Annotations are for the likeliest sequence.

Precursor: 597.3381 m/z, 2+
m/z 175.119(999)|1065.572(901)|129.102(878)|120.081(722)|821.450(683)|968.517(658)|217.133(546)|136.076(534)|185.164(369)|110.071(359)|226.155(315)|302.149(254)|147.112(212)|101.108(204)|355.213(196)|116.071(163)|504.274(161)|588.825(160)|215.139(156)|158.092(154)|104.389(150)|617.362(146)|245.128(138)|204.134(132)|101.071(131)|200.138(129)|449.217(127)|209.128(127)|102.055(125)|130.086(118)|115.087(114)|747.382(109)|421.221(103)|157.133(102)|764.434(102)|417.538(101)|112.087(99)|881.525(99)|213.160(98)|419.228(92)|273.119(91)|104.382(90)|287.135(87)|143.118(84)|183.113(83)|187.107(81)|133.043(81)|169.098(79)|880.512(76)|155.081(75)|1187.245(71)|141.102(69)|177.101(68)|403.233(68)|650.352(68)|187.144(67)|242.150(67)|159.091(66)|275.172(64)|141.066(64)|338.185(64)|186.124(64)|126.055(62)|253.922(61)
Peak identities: 175.119 [y1], 403.233 [y3], 504.274 [y4], 617.362 [y5], 764.434 [y6], 821.450 [y7], 968.517 [y8], 1065.572 [y9], 226.155 [b2], 158.092 [y1-NH3], 273.119 [y2-NH3], 209.128 [b2-NH3], 355.213 [b3-H2O], 101.108 [a1], 588.825 [prec-NH3++], 187.144 [internal LT-CO], 215.139 [internal LT], 217.133 [internal PF-CO], 245.128 [internal PF], 302.149 [internal PFG], 419.228 [internal GFLT], 449.217 [internal PFGF], 112.087 [imm. R-NH3], 120.081 [imm. F]
Peptide matches:
1) KPFGFLTIDR | 99%
Formula: C57H88N14O14 | Mass error: +1.0 ppm | Matched intensity: 56% | Bond coverage: 8 of 9 | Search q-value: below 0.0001 | Protein: ferredoxin--NADP(+) reductase (L490_3561, A0ABR4RK72) | Location: 102-111 | Organism: Bordetella bronchiseptica | Precursor neutral mass: 1192.662 Da | Order not fixed by the main ion series: I8-D9

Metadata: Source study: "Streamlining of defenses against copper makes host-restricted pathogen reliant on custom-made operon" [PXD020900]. In terms of species, the sample is from Bordetella bronchiseptica. Sample conditions: material: cells; medium: Stainer-Scholte medium. Digested with trypsin. For these measurements the instrument was Q Exactive.